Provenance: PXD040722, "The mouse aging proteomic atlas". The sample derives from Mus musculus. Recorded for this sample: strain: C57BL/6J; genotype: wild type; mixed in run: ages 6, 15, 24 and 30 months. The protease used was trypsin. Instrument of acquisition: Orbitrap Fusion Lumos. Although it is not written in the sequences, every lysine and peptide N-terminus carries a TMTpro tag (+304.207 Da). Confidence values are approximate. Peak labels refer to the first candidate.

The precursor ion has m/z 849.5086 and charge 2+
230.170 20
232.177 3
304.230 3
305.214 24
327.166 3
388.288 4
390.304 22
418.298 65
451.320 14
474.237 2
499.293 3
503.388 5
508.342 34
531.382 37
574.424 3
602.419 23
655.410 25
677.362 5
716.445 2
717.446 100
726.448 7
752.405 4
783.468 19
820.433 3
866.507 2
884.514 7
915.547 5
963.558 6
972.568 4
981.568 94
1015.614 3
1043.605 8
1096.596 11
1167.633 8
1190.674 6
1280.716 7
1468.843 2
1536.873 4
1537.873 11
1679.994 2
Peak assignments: 451.32 [y1] | 508.34 [y2] | 655.41 [y3] | 726.45 [y4] | 783.47 [y5] | 884.51 [y6] | 981.57 [y7] | 1096.60 [y8] | 1167.63 [y9] | 1280.72 [y10] | 418.30 [b1] | 531.38 [b2] | 602.42 [b3] | 717.45 [b4] | 915.55 [b6] | 972.57 [b7] | 1043.61 [b8] | 1190.67 [b9] | 866.51 [y6-H2O] | 963.56 [y7-H2O] | 390.30 [a1] | 503.39 [a2] | 574.42 [a3] | 1015.61 [a8] | 327.17 [int PTGA] | 474.24 [int PTGAF] | 305.21 [intact tag]
First choice: LLADPTGAFGK
How sure: high
Close rivals: -
Modified residues: only the fixed ones
Monoisotopic mass: 1697.0009 Da
Explained intensity: 89%
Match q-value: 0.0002
Source protein: Peroxiredoxin-5, mitochondrial (Prdx5, P99029)
Residues: 145-155
Organism: Mus musculus
Observed mass: 1697.003 Da